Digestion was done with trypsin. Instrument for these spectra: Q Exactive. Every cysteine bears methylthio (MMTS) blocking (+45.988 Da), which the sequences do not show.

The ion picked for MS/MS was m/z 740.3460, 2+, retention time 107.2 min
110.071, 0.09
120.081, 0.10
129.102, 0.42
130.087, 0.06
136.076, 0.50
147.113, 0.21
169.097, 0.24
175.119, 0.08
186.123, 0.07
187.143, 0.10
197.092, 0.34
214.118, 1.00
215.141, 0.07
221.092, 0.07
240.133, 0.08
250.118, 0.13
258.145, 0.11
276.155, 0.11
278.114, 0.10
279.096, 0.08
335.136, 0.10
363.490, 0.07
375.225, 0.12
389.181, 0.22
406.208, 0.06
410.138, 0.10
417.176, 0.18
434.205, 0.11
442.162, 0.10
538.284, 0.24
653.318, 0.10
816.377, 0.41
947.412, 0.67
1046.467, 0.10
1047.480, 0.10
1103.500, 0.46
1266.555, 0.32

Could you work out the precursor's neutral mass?
The value is 1478.677 Da, the product of (m/z − 1.00728) and 2.

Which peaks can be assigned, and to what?
y1-H2O = 129.102; y1-NH3 = 130.087; imm Y = 136.076; y1 = 147.113; a2 = 186.123; b2-NH3 = 197.092; b2 = 214.118; int YG = 221.092; int NY-CO = 250.118; y2-H2O = 258.145; y2 = 276.155; int NY = 278.114; int YD = 279.096; int NYG = 335.136; y3 = 375.225; a4 = 406.208; int MYD = 410.138; b4-NH3 = 417.176; b4 = 434.205; int YDY = 442.162; y4 = 538.284; y5 = 653.318; y6 = 816.377; y7 = 947.412; y8 = 1046.467; y8+i = 1047.480; y9 = 1103.500; y10 = 1266.555

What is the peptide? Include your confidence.
VNYGVMYDYVEK
Posterior probability: 0.99
Other possibilities: none

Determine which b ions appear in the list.
b2 and b4.